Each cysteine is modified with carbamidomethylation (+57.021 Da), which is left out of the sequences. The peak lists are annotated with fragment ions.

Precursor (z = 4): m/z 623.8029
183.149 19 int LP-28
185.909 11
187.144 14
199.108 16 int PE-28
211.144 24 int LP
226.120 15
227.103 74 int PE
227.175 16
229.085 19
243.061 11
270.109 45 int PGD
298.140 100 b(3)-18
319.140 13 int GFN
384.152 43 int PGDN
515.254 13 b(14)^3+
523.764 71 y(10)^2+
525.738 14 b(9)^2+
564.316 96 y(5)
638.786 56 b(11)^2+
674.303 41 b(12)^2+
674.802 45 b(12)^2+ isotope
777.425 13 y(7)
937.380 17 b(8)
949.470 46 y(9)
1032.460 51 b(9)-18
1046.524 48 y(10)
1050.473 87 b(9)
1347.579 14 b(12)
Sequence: SVEMHHESLPEAVPGDNVGFNVK
Confidence in the match: probable
Chemical formula: C108H166N30O36S | Calculated mass: 2491.1802 Da | Mass error: +0.9 ppm | Matched intensity: 92% | Backbone bonds with an ion: 8 of 22 | Source protein: Elongation factor 1-alpha (eef-1A.1, P53013) | Residues: 291-313 | Organism: Caenorhabditis elegans | Measured neutral mass: 2491.182 Da | Order not fixed by the main ion series: S1-S8, P10-E11, G15-D16, N17-V18, G19-K23

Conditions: The sample was obtained from Caenorhabditis elegans. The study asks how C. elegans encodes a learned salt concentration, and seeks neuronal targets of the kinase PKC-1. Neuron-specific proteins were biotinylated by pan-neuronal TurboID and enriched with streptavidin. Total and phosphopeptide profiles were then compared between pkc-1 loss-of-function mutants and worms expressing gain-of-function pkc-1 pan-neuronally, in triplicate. Sample details: material: whole animals, neuronal proteins labelled by TurboID; genotype: pan-neuronal pkc-1(A160E) gain of function; pan-neuronal TurboID; time: young adult; extract: streptavidin-enriched proteins, total peptides. Digestion: trypsin. Spectra were recorded on Q Exactive HF using HCD fragmentation.